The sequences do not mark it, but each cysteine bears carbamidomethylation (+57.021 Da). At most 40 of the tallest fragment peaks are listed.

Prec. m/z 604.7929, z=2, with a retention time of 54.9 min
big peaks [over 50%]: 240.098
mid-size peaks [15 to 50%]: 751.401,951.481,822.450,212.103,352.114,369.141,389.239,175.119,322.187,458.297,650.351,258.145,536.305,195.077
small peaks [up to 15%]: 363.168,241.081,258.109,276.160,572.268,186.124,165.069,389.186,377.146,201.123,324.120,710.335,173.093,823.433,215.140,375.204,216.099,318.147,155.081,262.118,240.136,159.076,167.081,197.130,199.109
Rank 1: EQEATNFLEK, probability 0.99
Modified residues: none
Precursor mass error: -0.7 ppm
Cleavages seen: 7 of 9
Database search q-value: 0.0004
From protein: 26S proteasome subunit (PSA6, B8LCY9)
Observed mass: 1207.571 Da
Labelled peaks:
b2-H2O	240.10
y6	751.40
y8	951.48
y7	822.45
b3-H2O	369.14
y3	389.24
y5	650.35
y2-H2O	258.15
y4	536.31
int. TNF	363.17
b2-NH3	241.08
b2	258.11
y2	276.16
int. AT	173.09
int. NFL	375.20
int. TN	216.10
int. AT-H2O	155.08
int. NF	262.12

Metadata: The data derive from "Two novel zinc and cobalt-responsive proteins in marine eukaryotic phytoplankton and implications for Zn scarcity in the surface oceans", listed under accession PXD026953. Conditions of this sample: organism: Thalassiosira pseudonana; strain: CCMP1335; material: whole cells; treatment: cobalt added (no zinc); time: log phase; medium: EDTA-buffered trace metal seawater medium. For digestion, trypsin was used. Instrument used: Q Exactive.